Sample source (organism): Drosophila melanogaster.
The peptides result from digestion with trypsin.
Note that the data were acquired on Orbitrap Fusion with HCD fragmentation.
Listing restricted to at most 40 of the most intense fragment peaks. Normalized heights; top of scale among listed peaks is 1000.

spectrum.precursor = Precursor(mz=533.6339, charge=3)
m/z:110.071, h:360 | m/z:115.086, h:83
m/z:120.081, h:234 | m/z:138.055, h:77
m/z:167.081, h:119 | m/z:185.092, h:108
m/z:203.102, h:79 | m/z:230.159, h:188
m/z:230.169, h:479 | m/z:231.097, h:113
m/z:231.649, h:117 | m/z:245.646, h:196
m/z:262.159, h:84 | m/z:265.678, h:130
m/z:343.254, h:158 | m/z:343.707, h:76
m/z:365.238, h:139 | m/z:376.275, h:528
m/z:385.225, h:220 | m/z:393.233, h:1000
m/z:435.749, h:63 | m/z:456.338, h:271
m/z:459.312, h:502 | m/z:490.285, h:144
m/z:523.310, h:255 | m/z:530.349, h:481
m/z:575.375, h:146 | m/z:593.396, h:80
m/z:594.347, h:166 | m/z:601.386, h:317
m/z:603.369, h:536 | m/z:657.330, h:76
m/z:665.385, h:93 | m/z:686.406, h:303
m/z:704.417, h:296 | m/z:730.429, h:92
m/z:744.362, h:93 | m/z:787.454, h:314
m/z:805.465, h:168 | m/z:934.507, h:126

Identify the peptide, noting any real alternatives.
(tmt)-YPLTTEAAM(ox)K(tmt) (prob. 99%)

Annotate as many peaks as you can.
  185.092 TT-H2O internal
  203.102 TT internal
  230.159 y2-CH4SO^2
  230.169 tag ion
  231.097 TE internal
  262.159 y2^2
  365.238 a1
  376.275 y1
  393.233 b1
  459.312 y2-CH4SO
  490.285 b2
  523.310 y2
  530.349 y3-CH4SO
  575.375 a3
  594.347 y3
  601.386 y4-CH4SO
  603.369 b3
  665.385 y4
  686.406 b4-H2O
  704.417 b4
  730.429 y5-CH4SO
  787.454 b5-H2O
  805.465 b5
  934.507 b6

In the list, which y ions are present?
y1, y2, y3 and y4.

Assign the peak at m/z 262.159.
At m/z 262.159 the ion is y2^2, which denotes the last 2 residues (MK), charge 2+.

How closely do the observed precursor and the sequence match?
The computed m/z is 533.6337; the error is therefore +0.5 ppm.